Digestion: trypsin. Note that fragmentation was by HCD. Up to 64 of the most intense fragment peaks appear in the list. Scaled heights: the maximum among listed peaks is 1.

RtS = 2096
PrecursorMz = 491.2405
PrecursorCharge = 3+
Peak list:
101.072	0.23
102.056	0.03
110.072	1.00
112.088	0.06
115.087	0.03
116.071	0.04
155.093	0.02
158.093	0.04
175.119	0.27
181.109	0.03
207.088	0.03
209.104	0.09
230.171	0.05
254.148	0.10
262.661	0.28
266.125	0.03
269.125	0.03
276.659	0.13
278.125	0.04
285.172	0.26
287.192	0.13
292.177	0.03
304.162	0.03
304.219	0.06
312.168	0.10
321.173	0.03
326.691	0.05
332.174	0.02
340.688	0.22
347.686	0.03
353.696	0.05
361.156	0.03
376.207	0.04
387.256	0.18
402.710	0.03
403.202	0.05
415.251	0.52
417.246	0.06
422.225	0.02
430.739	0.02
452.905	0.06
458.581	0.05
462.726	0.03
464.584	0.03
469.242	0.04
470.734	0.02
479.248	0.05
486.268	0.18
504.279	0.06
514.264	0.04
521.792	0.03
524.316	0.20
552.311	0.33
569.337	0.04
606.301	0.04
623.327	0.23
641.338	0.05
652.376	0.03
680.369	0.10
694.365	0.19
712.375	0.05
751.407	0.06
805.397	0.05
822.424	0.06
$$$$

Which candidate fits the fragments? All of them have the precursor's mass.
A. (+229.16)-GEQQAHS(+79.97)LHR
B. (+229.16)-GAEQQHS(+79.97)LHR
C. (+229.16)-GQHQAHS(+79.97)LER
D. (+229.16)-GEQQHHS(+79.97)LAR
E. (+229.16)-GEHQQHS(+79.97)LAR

C ((+229.16)-GQHQAHS(+79.97)LER). Series b and y, matched ions: 2 for A, 2 for B, 12 for C, 2 for D and 2 for E.

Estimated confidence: 0.99
Fragment ions: 101.072: immonium Q, 102.056: immonium E, 110.072: immonium H, 112.088: immonium R-NH3, 158.093: y1-NH3, 175.119: y1, 181.109: int. AH-CO, 209.104: int. AH, 230.171: cleaved tag, 266.125: int. QH, 276.659: b3++, 287.192: b1, 304.162: y2, 312.168: y5-H3PO4++, 332.174: b4-NH3++, 340.688: b4++, 347.686: y6-H3PO4++, 361.156: y5++, 376.207: b5++, 387.256: a2, 415.251: b2, 417.246: y3, 458.581: precursor-H3PO4+++, 479.248: b7-H3PO4++, 486.268: y4-H3PO4, 524.316: a3, 552.311: b3, 623.327: y5-H3PO4, 652.376: a4, 680.369: b4, 694.365: y6-H3PO4, 751.407: b5, 822.424: y7-H3PO4